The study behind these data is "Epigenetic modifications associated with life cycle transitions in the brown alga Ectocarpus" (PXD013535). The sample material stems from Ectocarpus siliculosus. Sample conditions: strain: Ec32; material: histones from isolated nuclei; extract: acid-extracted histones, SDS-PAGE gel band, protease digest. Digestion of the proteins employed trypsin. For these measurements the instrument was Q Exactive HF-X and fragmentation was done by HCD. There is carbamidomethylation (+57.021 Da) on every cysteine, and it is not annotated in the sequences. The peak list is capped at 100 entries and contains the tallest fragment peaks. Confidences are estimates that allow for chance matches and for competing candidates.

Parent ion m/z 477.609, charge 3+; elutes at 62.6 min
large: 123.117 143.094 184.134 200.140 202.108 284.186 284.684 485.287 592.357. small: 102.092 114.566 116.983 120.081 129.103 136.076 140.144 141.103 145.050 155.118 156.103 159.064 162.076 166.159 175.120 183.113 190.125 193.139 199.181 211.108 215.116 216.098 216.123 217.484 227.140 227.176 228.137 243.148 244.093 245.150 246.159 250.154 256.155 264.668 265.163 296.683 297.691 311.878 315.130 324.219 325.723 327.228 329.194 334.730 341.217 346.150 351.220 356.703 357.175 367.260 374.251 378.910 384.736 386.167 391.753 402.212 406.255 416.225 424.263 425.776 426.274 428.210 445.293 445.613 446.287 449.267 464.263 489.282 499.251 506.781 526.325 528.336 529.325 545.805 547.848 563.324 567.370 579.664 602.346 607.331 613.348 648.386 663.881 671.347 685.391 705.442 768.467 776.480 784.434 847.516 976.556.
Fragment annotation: 374.251 = y_3; 445.293 = y_4; 592.357 = y_5; 296.683 = y_5²⁺; 705.442 = y_6; 776.480 = y_7; 847.516 = y_8; 424.263 = y_8²⁺; 976.556 = y_9; 545.805 = y_10²⁺; 602.346 = y_11²⁺; 228.137 = b_2; 341.217 = b_3; 129.103 = y_1-H2O; 211.108 = b_2-NH3; 200.140 = a_2; 315.130 = internal NEA; 357.175 = internal LNE; 386.167 = internal NEAA; 120.081 = F immonium
Shortlist:
- NLLNEAAIFAARK (0.99)
Modifications: none
Chemical formula: C64H107N19O18
Theoretical neutral mass: 1429.8041 Da
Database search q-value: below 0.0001
Organism: Ectocarpus siliculosus
Residues the ladder does not order: N1-L2, A11-K13